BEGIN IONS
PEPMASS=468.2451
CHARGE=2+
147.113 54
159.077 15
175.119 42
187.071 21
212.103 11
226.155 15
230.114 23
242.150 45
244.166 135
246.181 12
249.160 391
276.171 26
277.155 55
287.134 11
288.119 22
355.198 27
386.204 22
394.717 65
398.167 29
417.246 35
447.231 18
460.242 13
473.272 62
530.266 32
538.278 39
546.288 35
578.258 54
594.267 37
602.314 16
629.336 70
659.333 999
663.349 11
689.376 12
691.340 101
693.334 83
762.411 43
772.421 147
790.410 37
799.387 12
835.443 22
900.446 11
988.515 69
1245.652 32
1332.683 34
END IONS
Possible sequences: {"YLGETQPK": "very strong"}
Mods: none | Chemical formula: C42H66N10O14 | Theoretical neutral mass: 934.4760 Da | Precursor error: -0.4 ppm | From protein: Deoxynucleoside triphosphate triphosphohydrolase SAMHD1 (Samhd1, Q60710) | Species: Mus musculus | Order taken from the database: T5-Q6
Annotated peaks: y_1 +K (147.11), y_2 +P (244.17), y_4 +TQ (473.27), y_5 +E (602.31), y_6 +G (659.33), y_7 +L (772.42), b_2 +YL (277.16), y_2-H2O (226.16), y_3-NH3 (355.20), a_2 (249.16), int(GE-CO) (159.08), int(GE) (187.07), int(TQ-H2O) (212.10), int(TQ) (230.11), int(GET) (288.12)

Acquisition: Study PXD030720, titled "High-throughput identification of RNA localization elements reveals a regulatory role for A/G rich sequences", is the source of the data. Species sampled: Mus musculus. Experimental condition: material: RNA pull-down eluate from differentiated neuronal cell lysate; extract: desthiobiotinylated RNA affinity purification. Digestion protease: trypsin. Instrument | Q Exactive HF. These are deconvoluted peaks, so an ion of higher charge, the precursor included, can appear at its 1+ m/z.